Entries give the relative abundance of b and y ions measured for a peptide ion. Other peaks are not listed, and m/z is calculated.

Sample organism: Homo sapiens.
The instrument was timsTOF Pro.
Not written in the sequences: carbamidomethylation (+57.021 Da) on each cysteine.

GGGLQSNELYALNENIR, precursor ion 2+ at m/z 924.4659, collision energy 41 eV
413.214 100 b5
645.331 35 y5
758.416 36 y6
829.453 54 y7
856.416 76 b9
992.516 30 y8

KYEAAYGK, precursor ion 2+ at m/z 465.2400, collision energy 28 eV
204.134 16 y2
292.166 27 b2
367.198 46 y3
438.235 18 y4
492.245 20 b4
509.272 71 y5
563.282 100 b5
638.314 48 y6
726.346 27 b6
783.367 22 b7
801.378 42 y7

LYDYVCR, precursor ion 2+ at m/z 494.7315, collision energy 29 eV
335.150 46 y2
392.182 42 b3
434.218 98 y3
597.281 49 y4
712.308 100 y5
875.372 98 y6

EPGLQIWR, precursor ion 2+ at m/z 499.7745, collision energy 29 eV
284.124 23 b3
361.198 33 y2
397.208 15 b4
474.282 68 y3
602.341 100 y4
715.425 10 y5
772.446 96 y6
869.499 11 y7

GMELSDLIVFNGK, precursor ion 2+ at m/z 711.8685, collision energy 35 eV
318.112 100 b3
465.246 79 y4
518.228 69 b5
564.314 60 y5
633.255 61 b6
677.398 48 y6
790.482 39 y7
905.509 83 y8
992.541 39 y9
1105.625 44 y10
1234.668 48 y11

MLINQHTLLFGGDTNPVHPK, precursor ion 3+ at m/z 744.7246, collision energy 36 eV
244.166 52 y2
245.132 100 b2
381.224 37 y3
419.716 60 b7++
454.235 55 y8++
472.259 33 b4
480.293 32 y4
511.257 56 y10++
577.346 50 y5
584.791 48 y11++
691.389 60 y6
737.376 26 b6
748.399 34 y14++
792.436 38 y7
816.928 52 y15++
838.424 58 b7
907.463 9 y8
937.979 52 y17++
951.508 32 b8
964.485 31 y9
995.004 32 b18++
1021.506 8 y10
1064.592 42 b9
1168.575 30 y11
1211.661 22 b10
1268.682 40 b11
1281.659 17 y12
1325.703 42 b12

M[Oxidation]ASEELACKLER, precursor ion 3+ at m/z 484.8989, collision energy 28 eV
304.162 28 y2
388.708 20 y6++
435.154 14 b4
445.250 91 y7++
509.771 19 y8++
564.197 11 b5
653.327 28 y11++
705.371 10 y5
776.408 15 y6
889.492 100 y7
1018.535 12 y8

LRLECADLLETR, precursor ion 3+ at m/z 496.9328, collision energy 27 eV
383.277 49 b3
405.209 40 y3
429.711 57 b7++
512.319 48 b4
518.293 100 y4
631.377 67 y5
672.350 34 b5
743.387 38 b6
746.404 56 y6
858.414 41 b7
971.498 25 b8

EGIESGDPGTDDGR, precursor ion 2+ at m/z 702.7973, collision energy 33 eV
300.155 50 b3
429.198 17 b4
516.230 63 b5
563.242 32 y5
620.263 17 y6
688.278 57 b7
717.316 100 y7
832.343 20 y8
889.365 43 y9
976.397 48 y10
1105.439 46 y11
1173.454 43 b12